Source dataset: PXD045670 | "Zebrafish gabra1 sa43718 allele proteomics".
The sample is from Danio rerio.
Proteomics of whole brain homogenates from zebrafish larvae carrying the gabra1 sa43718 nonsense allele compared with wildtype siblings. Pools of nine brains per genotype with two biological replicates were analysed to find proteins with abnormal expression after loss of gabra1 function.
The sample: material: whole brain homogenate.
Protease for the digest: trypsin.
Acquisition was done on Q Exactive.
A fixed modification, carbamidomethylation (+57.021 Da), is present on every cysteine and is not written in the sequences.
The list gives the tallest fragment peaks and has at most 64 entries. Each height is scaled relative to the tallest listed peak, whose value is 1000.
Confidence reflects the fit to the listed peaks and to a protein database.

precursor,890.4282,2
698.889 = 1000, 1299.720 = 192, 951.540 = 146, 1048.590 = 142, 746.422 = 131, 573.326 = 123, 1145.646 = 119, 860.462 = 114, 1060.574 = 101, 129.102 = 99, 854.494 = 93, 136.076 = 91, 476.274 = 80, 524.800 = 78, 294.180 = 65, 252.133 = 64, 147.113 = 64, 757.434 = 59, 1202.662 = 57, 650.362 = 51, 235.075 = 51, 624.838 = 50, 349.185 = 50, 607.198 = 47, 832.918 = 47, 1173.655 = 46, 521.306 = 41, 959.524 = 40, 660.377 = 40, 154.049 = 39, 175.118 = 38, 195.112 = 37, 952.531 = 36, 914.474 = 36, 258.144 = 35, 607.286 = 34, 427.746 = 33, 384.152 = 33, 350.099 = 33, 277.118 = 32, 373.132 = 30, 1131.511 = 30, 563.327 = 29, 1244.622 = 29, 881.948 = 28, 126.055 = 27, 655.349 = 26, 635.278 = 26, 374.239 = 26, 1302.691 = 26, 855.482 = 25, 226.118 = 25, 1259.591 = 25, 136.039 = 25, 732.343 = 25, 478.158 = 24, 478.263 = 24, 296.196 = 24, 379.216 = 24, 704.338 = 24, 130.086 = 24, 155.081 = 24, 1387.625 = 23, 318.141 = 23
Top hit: SM[Oxidation]DQEITVNPQFVQK, 90%
PTMs: oxidation on M2; Elemental formula: C76H122N20O27S; Error: -5.1 ppm; Share of listed intensity explained: 22%; Bond coverage: 12 of 14; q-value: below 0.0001; Neutral mass: 1778.842 Da; Order not shown by the fragments: S1-M2, V13-Q14
Labelled peaks: 129.10 y1-H2O+; 130.09 y1-NH3+; 147.11 y1+; 235.08 b2+; 258.14 y2-NH3+; 350.10 b3+; 374.24 y3+; 478.16 b4+; 521.31 y4+; 607.20 b5+; 746.42 y6+; 860.46 y7+; 959.52 y8+; 1060.57 y9+; 1131.51 b10+; 1173.66 y10+; 1302.69 y11+
Likely interfering peptide: YGYPPGPPPPPPPPPPR (2+), giving 175.12 y1+; 384.15 b3+; 563.33 y5+; 635.28 b6+; 660.38 y6+; 757.43 y7+; 951.54 y9+; 1048.59 y10+; 1145.65 y11+; 1202.66 y12+; 1299.72 y13+